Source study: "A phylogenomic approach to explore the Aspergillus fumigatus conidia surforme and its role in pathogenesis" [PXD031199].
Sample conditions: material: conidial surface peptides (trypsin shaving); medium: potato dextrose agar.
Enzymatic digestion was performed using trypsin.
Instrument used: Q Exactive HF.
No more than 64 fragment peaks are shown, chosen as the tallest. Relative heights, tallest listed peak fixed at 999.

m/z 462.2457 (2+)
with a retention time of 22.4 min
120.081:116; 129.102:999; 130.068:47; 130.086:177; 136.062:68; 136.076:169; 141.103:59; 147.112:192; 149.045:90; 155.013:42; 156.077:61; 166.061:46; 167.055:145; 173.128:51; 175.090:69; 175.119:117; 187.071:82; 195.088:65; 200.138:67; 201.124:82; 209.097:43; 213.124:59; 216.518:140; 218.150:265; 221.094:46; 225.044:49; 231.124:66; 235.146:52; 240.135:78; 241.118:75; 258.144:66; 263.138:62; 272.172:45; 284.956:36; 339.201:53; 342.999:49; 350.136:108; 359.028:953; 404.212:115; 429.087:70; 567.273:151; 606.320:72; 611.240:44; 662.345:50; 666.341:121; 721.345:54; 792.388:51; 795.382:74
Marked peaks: y1-H2O = 129.102, y1-NH3 = 130.086, immonium Y = 136.076, y1 = 147.112, y2-H2O = 200.138, y2-NH3 = 201.124, y2 = 218.150, b2-H2O = 240.135, b2-NH3 = 241.118, b2 = 258.144, b3-H2O = 339.201, int(YGE) = 350.136, y4 = 404.212, y5 = 567.273, y6 = 666.341, y7 = 795.382
Call: KEVYGEAK
Probability correct: 99%
Other possibilities: none close
Mods: none
Formula: C41H66N10O14
Calculated monoisotopic mass: 922.4760 Da
Precursor error: +0.9 ppm
Intensity explained: 48%
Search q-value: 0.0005
Order taken from the database: G5-E6